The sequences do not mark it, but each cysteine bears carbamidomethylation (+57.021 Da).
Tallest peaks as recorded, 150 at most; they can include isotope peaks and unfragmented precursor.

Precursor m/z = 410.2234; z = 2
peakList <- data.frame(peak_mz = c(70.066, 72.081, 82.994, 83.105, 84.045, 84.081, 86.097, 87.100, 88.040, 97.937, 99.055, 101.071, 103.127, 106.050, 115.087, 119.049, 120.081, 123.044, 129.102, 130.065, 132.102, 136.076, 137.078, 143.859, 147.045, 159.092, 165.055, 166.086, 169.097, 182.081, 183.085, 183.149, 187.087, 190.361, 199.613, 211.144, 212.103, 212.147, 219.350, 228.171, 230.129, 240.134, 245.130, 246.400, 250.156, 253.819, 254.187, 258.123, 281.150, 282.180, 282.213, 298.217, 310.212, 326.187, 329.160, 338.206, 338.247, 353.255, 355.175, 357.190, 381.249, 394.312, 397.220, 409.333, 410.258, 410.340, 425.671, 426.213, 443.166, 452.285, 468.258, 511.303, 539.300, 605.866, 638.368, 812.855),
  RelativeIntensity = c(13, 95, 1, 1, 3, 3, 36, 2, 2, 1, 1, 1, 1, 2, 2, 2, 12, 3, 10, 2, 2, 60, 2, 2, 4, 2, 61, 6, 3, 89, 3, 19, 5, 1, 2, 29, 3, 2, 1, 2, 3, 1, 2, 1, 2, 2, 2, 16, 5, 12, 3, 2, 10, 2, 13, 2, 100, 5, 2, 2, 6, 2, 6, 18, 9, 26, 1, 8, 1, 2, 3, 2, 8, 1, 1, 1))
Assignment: AWAPLVY (90%)
Modified residues: none
Theoretical neutral mass: 818.4327 Da
Mass error: -0.5 ppm
Cleavages seen: 5 of 6
Source protein: Peptidoglycan binding-like domain-containing protein (NEMVEDRAFT_v1g214361, A7SM14)
Location: 100-106
Taxon: Nematostella vectensis
Neutral mass: 818.432 Da
Order taken from the database: A1-W2
Peak assignments: 70.07: P immonium, 72.08: V immonium, 86.10: L/I immonium, 87.10: L/I immonium+i, 136.08: Y immonium, 137.08: Y immonium+i, 159.09: W immonium, 169.10: int. AP, 182.08: y(1), 183.09: y(1)+i, 183.15: int. PL-CO, 211.14: int. PL, 212.15: int. PL+i, 230.13: a(2), 258.12: b(2), 281.15: y(2), 282.18: int. APL, 310.21: int. PLV, 329.16: b(3), 355.18: int. WAP, 381.25: int. APLV, 426.21: b(4), 468.26: int. WAPL, 511.30: a(5), 539.30: b(5), 638.37: b(6)

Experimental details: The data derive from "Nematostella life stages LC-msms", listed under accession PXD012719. Organism of origin: Nematostella vectensis. The digest was prepared with trypsin. Mass spectrometer: Q Exactive. The software merged each recognised isotope cluster into one peak at charge 1.